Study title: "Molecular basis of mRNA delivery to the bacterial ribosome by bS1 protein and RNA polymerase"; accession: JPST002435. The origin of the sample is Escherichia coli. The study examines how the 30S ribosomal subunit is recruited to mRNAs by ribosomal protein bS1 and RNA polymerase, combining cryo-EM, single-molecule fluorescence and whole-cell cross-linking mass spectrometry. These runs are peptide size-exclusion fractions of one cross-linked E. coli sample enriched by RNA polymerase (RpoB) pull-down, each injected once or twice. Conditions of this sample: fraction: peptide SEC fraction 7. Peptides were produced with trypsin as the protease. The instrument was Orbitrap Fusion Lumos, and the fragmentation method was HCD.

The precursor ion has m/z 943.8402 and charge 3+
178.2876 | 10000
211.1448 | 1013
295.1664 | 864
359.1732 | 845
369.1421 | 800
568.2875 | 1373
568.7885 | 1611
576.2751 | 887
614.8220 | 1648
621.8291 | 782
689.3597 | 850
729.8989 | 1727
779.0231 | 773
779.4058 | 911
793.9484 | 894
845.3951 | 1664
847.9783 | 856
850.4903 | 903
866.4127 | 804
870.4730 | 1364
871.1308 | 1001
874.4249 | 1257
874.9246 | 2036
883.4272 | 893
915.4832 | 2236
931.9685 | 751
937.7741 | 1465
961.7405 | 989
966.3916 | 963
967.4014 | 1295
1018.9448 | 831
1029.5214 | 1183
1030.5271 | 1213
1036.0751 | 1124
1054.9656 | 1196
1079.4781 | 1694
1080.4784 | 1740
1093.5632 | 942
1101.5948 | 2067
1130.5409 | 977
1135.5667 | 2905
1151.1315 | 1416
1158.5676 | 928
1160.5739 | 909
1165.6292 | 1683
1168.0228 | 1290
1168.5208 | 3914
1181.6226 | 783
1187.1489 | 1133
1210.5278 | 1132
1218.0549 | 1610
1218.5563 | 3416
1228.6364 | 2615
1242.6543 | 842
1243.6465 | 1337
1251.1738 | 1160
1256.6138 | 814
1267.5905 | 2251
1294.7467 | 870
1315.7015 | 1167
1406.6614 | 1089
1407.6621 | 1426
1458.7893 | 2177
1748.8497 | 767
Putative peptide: SLQEAVMEEIIKPILPAEW(diox)LTSATK (prob. 0.35)
Observed mass: 2828.499 Da
Annotation:
178.2876 | 10000 <?>
211.1448 | 1013 <?>
295.1664 | 864 <?>
359.1732 | 845 <?>
369.1421 | 800 <?>
568.2875 | 1373 <y10 2+>
568.7885 | 1611 <y10 2+ isotope>
576.2751 | 887 <?>
614.8220 | 1648 <?>
621.8291 | 782 <?>
689.3597 | 850 <?>
729.8989 | 1727 <y13 2+>
779.0231 | 773 <?>
779.4058 | 911 <?>
793.9484 | 894 <y14 2+>
845.3951 | 1664 <?>
847.9783 | 856 <b15 2+>
850.4903 | 903 <y15 2+>
866.4127 | 804 <?>
870.4730 | 1364 <?>
871.1308 | 1001 <?>
874.4249 | 1257 <?>
874.9246 | 2036 <?>
883.4272 | 893 <?>
915.4832 | 2236 <?>
931.9685 | 751 <?>
937.7741 | 1465 <?>
961.7405 | 989 <?>
966.3916 | 963 <?>
967.4014 | 1295 <?>
1018.9448 | 831 <?>
1029.5214 | 1183 <?>
1030.5271 | 1213 <?>
1036.0751 | 1124 <y18 2+>
1054.9656 | 1196 <?>
1079.4781 | 1694 <?>
1080.4784 | 1740 <?>
1093.5632 | 942 <?>
1101.5948 | 2067 <y19 2+>
1130.5409 | 977 <b10>
1135.5667 | 2905 <y10>
1151.1315 | 1416 <y20 2+>
1158.5676 | 928 <?>
1160.5739 | 909 <?>
1165.6292 | 1683 <?>
1168.0228 | 1290 <?>
1168.5208 | 3914 <?>
1181.6226 | 783 <?>
1187.1489 | 1133 <?>
1210.5278 | 1132 <?>
1218.0549 | 1610 <?>
1218.5563 | 3416 <?>
1228.6364 | 2615 <?>
1242.6543 | 842 <y22-NH3 2+>
1243.6465 | 1337 <?>
1251.1738 | 1160 <y22 2+>
1256.6138 | 814 <?>
1267.5905 | 2251 <?>
1294.7467 | 870 <?>
1315.7015 | 1167 <?>
1406.6614 | 1089 <?>
1407.6621 | 1426 <?>
1458.7893 | 2177 <y13>
1748.8497 | 767 <?>